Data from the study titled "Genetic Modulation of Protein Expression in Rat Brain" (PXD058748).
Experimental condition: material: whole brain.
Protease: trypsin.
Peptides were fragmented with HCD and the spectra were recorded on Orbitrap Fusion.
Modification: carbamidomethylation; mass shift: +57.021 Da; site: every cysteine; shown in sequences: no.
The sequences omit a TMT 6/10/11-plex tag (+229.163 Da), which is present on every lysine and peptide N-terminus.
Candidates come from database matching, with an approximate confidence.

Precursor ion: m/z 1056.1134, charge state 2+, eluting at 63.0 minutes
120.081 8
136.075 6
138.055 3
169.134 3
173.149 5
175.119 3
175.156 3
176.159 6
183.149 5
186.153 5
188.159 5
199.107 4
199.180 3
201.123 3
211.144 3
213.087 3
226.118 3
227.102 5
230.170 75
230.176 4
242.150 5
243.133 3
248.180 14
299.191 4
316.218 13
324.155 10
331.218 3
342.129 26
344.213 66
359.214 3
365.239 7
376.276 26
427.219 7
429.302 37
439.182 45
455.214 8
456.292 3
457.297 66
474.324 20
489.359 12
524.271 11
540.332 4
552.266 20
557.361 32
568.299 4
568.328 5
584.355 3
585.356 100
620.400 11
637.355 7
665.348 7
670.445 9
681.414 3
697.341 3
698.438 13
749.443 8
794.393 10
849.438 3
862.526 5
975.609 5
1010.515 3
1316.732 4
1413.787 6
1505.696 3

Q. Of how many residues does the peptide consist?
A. 14 residues.

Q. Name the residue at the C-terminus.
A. K, lysine.

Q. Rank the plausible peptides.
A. NLQIPPEDLIEMLK (prob. 99%)

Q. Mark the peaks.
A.
183.149,int IP-CO
199.107,int PE-CO
211.144,int IP
227.102,int PE
230.170,cleaved tag
242.150,int LQ
243.133,int IE
316.218,a1
324.155,int PPE
342.129,int PED
344.213,b1
376.276,y1
429.302,a2
439.182,int PPED
455.214,int PEDL
457.297,b2
489.359,y2
552.266,int PPEDL
557.361,a3
568.299,int PEDLI
568.328,b3-NH3
585.356,b3
620.400,y3
665.348,int PPEDLI
670.445,a4
681.414,b4-NH3
697.341,int PEDLIE
698.438,b4
749.443,y4
862.526,y5
975.609,y6
1316.732,y9
1413.787,y10